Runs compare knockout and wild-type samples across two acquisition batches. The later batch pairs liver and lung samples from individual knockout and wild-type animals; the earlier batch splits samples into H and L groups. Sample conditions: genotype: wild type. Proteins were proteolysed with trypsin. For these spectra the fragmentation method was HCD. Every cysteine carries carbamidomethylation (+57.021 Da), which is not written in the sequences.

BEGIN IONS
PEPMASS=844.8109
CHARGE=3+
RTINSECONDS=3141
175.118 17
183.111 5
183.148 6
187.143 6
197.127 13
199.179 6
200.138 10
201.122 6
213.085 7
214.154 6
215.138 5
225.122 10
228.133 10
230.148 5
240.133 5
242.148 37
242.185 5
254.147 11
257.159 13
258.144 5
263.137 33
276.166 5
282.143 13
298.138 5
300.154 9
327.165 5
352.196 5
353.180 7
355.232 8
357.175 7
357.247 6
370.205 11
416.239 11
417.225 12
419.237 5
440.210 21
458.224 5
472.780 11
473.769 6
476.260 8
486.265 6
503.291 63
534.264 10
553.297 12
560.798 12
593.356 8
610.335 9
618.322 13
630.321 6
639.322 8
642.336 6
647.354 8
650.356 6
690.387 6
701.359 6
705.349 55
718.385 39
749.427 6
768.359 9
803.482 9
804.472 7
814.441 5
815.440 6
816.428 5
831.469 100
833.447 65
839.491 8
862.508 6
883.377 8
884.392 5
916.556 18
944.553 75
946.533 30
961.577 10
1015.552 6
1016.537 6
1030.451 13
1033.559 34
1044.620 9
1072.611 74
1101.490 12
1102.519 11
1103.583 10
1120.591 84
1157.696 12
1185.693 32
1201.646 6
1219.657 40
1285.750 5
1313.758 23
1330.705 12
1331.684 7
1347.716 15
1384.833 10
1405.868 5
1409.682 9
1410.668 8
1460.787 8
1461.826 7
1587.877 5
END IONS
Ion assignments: 175.118 = y1 +R, 276.166 = y2 +T, 503.291 = y4 +NL, 618.322 = y5 +D, 705.349 = y6 +S, 353.180 = y6^2, 833.447 = y7 +K, 417.225 = y7^2, 946.533 = y8 +I, 473.769 = y8^2, 1033.559 = y9 +S, 1120.591 = y10 +S, 560.798 = y10^2, 1219.657 = y11 +V, 610.335 = y11^2, 1347.716 = y12 +Q, 1460.787 = y13 +L, 534.264 = b4, 647.354 = b5 +L, 718.385 = b6 +A, 831.469 = b7 +L, 416.239 = b7^2, 944.553 = b8 +I, 472.780 = b8^2, 1072.611 = b9 +Q, 1185.693 = b10 +L, 593.356 = b10^2, 1313.758 = b11 +Q, 1015.552 = b18^2, 486.265 = y4-NH3, 815.440 = y7-H2O, 816.428 = y7-NH3, 1016.537 = y9-NH3, 1201.646 = y11-H2O, 1330.705 = y12-NH3, 213.085 = b2-H2O, 630.321 = b5-NH3, 701.359 = b6-NH3, 814.441 = b7-NH3, 690.387 = a6, 916.556 = a8, 1044.620 = a9, 1157.696 = a10, 1285.750 = a11, 183.111 = internal-SI-H2O, 187.143 = internal-LT-CO, 197.127 = internal-LT-H2O, 200.138 = internal-QV-CO, 201.122 = internal-SI, 214.154 = internal-IQ-CO, 215.138 = internal-LT, 228.133 = internal-QV, 242.148 = internal-IQ, 242.185 = internal-IK, 355.232 = internal-LIQ, 370.205 = internal-QLQ
Sequences that fit: {"(ac)-STFRLALIQLQVSSIKSDNLTR": "99%"}
Modifications: acetylation on the N-terminus
Calculated mass: 2531.4071 Da
Explained intensity: 75%
Cleavages seen: 17 of 21
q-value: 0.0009
Observed mass: 2531.411 Da
Residues the ladder does not order: S1-R4, N19-L20